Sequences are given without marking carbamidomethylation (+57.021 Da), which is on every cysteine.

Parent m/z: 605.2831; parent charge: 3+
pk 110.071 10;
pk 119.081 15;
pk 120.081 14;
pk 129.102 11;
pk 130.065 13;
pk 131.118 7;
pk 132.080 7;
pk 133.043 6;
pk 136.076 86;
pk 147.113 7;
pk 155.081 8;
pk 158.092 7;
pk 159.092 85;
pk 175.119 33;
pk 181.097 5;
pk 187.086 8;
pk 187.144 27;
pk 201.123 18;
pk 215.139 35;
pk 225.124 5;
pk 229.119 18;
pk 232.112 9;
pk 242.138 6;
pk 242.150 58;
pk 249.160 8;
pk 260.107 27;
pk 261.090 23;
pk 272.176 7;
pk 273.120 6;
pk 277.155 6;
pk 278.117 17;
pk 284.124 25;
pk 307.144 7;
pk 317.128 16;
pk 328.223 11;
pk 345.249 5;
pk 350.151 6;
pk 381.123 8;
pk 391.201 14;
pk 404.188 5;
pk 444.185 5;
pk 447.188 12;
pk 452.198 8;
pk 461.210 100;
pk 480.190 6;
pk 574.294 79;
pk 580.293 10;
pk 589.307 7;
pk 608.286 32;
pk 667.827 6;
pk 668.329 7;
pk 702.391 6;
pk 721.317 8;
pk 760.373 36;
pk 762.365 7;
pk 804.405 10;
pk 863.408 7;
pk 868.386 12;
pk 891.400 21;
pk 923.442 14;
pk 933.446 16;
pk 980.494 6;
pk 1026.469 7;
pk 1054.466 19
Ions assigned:
ion	m/z
y1	175.119
y3	404.188
y4	461.210
y5	574.294
y6	760.373
y7	923.442
b3	452.198
b5	608.286
b7	762.365
b8	891.400
b9	1054.466
y1-NH3	158.092
y2-NH3	273.120
y4-NH3	444.185
a5	580.293
a8	863.408
a9	1026.469
internal PG	155.081
internal PGE	284.124
internal CGV	317.128
internal YW	350.151
internal YCG	381.123
internal PGEY	447.188
internal YCGV	480.190
Imm-C(cam)	133.043
Imm-Y	136.076
Imm-W	159.092
Suggested sequence: KYCGVPGEYWLGNDR - firm
Calculated monoisotopic mass: 1812.8254 Da
Error: +1.2 ppm
Matched intensity: 58%
Backbone bonds with an ion: 9 of 14
Order not fixed by the main ion series: K1-C3, G4-V5, P6-G7, N13-D14

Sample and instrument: The digesting enzyme was trypsin. The instrument in this experiment was Q Exactive.